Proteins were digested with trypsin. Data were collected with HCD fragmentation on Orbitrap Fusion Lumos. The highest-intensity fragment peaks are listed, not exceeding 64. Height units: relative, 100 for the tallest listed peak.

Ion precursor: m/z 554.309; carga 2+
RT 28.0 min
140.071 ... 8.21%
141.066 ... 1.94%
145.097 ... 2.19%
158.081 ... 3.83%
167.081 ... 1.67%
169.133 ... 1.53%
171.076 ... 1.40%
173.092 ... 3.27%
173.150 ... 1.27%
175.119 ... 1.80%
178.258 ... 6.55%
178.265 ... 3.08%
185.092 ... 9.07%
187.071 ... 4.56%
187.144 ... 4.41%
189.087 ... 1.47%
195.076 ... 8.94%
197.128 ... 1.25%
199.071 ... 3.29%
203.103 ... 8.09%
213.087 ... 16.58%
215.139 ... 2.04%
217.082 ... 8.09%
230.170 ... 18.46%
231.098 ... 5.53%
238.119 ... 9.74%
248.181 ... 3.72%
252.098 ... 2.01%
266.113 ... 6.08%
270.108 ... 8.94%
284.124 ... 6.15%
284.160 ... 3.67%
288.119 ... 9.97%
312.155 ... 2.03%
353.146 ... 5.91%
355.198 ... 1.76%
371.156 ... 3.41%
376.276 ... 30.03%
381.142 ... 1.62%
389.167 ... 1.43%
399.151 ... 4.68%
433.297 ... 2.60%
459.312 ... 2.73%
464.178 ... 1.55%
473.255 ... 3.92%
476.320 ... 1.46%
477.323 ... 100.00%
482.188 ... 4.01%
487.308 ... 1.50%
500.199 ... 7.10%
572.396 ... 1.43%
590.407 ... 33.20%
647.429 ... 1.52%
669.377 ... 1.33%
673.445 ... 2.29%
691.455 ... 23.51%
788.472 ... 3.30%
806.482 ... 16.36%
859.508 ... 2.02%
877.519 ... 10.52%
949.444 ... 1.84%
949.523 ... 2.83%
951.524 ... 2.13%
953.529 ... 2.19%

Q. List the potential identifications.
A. ETADTITK(+229.16), 99%

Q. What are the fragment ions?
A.
m/z 145.097: int. TA-CO
m/z 173.092: int. TA
m/z 187.071: int. AD
m/z 187.144: int. TI-CO
m/z 189.087: int. DT-CO
m/z 197.128: int. TI-H2O
m/z 199.071: int. DT-H2O
m/z 203.103: a_2
m/z 213.087: b_2-H2O
m/z 215.139: int. TI
m/z 217.082: int. DT
m/z 230.170: whole tag
m/z 231.098: b_2
m/z 270.108: int. TAD-H2O
m/z 284.124: b_3-H2O
m/z 288.119: int. TAD
m/z 376.276: y_1
m/z 389.167: int. TADT
m/z 399.151: b_4-H2O
m/z 459.312: y_2-H2O
m/z 477.323: y_2
m/z 500.199: b_5-H2O
m/z 572.396: y_3-H2O
m/z 590.407: y_3
m/z 673.445: y_4-H2O
m/z 691.455: y_4
m/z 788.472: y_5-H2O
m/z 806.482: y_5
m/z 859.508: y_6-H2O
m/z 877.519: y_6

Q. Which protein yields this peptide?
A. Receptor expression-enhancing protein (Reep5, A0A8C2QFU2), residues 165 to 172; number of other genes with the same peptide: 1.

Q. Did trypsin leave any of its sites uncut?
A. There are none.

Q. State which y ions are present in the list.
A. y1, y2, y3, y4, y5 and y6.